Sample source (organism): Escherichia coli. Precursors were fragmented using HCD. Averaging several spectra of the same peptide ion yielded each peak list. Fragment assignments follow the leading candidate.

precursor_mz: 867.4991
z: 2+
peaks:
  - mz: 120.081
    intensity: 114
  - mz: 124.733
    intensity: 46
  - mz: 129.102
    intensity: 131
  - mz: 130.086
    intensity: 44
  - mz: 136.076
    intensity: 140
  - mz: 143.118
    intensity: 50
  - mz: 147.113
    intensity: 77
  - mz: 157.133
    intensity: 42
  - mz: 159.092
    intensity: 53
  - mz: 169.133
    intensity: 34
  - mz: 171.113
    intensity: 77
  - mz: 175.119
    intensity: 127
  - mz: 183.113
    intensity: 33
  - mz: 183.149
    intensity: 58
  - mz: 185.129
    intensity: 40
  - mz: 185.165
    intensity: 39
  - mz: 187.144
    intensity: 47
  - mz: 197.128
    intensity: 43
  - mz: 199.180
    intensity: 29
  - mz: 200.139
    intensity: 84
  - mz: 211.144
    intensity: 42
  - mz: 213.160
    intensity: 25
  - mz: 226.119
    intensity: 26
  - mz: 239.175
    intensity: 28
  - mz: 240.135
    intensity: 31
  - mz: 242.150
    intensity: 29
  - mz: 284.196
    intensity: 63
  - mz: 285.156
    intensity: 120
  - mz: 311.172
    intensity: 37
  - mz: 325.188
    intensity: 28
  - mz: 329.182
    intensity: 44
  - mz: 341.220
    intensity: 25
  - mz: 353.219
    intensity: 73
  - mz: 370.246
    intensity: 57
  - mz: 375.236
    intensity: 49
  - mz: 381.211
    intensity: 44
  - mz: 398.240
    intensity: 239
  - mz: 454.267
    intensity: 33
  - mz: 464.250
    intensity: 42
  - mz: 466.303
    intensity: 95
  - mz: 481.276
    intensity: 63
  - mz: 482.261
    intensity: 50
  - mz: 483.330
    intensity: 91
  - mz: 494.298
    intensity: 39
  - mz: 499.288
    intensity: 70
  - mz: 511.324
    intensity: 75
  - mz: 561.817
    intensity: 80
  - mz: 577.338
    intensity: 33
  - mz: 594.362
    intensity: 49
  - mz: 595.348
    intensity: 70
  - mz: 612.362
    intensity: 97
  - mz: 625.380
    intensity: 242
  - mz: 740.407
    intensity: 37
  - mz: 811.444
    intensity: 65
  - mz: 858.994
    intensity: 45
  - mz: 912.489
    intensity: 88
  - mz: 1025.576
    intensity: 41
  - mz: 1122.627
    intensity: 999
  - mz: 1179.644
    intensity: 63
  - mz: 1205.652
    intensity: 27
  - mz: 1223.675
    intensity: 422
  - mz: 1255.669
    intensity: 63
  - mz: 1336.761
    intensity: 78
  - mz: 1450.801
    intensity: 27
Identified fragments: a2 143.118, b2 171.113, y1 175.119, int PL-CO 183.149, int PL 211.144, b3 284.196, int GLN 285.156, int NIT-H2O 311.172, int NIT 329.182, int LNI 341.220, a4 370.246, y3 375.236, b4-NH3 381.211, b4 398.240, a5 483.330, b5-NH3 494.298, b5 511.324, y10^2 561.817, b6-H2O 594.362, b6-NH3 595.348, y5 625.380, y6 740.407, y7 811.444, parent-NH3^2 858.994, y8 912.489, y9 1025.576, y10 1122.627, y11 1223.675, y12 1336.761, y13 1450.801
Proposed peptides:
  LGLNITPLTADHISLR | 99%
Modified residues: none
Elemental formula: C77H132N22O23
Monoisotopic mass: 1732.9836 Da
Share of listed intensity explained: 65%
Source protein: Protein YecM (yecM, P52007)
Location: 31-46
Species: Escherichia coli